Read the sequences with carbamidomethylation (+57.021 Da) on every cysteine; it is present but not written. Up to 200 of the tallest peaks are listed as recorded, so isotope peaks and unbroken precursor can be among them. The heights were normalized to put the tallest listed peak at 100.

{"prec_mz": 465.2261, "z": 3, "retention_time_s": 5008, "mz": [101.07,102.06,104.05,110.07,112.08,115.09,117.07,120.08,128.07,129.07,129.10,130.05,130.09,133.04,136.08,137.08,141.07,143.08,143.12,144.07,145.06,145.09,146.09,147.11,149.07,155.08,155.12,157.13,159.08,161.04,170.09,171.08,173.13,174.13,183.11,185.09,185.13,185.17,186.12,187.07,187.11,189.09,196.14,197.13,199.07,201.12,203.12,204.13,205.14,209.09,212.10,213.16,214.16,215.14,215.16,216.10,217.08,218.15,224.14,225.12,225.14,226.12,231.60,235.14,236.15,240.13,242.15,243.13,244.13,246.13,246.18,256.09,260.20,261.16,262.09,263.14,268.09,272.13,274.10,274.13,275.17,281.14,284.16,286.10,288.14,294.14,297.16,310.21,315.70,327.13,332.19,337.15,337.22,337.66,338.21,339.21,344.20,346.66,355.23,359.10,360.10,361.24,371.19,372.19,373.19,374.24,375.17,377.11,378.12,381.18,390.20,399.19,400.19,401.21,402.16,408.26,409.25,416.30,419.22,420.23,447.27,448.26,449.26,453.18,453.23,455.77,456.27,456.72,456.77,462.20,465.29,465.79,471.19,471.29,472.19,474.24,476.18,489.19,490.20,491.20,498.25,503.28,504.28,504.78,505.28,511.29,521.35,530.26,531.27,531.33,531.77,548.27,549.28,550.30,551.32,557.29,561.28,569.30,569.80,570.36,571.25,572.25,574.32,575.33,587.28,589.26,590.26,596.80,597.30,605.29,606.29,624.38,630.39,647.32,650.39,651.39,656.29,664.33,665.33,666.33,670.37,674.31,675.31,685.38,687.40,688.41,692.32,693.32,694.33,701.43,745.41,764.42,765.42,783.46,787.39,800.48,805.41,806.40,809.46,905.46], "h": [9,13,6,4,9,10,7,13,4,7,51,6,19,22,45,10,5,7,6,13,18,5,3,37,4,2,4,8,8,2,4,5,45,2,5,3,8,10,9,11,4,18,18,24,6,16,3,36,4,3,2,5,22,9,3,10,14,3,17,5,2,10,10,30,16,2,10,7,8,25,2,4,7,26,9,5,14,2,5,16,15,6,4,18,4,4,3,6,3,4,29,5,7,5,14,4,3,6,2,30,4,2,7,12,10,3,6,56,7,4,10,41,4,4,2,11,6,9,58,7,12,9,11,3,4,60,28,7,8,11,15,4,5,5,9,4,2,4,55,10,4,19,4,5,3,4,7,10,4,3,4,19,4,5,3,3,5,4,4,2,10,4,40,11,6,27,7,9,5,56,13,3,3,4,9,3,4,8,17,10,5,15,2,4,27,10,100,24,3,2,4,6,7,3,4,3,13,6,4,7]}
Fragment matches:
147.11  y1+
204.13  y2+
275.17  y3+
332.19  y4+
419.22  y5+
548.27  y6+
605.29  y7+
692.32  y8+
346.66  y8++
805.41  y9+
217.08  b2+
377.11  b3+
490.20  b4+
589.26  b5+
129.10  y1-H2O+
130.09  y1-NH3+
186.12  y2-H2O+
187.11  y2-NH3+
401.21  y5-H2O+
530.26  y6-H2O+
587.28  y7-H2O+
294.14  y7-H2O++
674.31  y8-H2O+
337.66  y8-H2O++
787.39  y9-H2O+
199.07  b2-H2O+
359.10  b3-H2O+
472.19  b4-H2O+
571.25  b5-H2O+
189.09  a2+
462.20  a4+
216.10  internal SGA
373.19  internal CIV
375.17  internal TCI
474.24  internal TCIV
102.06  imm E
133.04  imm C(cam)
205.14  y2+ M+1
360.10  b3-H2O+ M+1
378.12  b3+ M+1
420.23  y5+ M+1
491.20  b4+ M+1
606.29  y7+ M+1
675.31  y8-H2O+ M+1
693.32  y8+ M+1
694.33  y8+ M+2
Peptide call: DTCIVISGESGAGK (99%)
Formula: C56H96N16O23S; Intensity explained: 40%; Cleavages seen: 12 of 13; Residues whose order the peaks leave open: D1-T2

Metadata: The sample material stems from Homo sapiens. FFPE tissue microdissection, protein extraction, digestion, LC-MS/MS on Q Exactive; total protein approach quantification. Sample conditions: material: colorectal tissue, microdissected cells (FFPE); clinical group: normal mucosa. The sample was digested using trypsin. Fragmentation technique: HCD.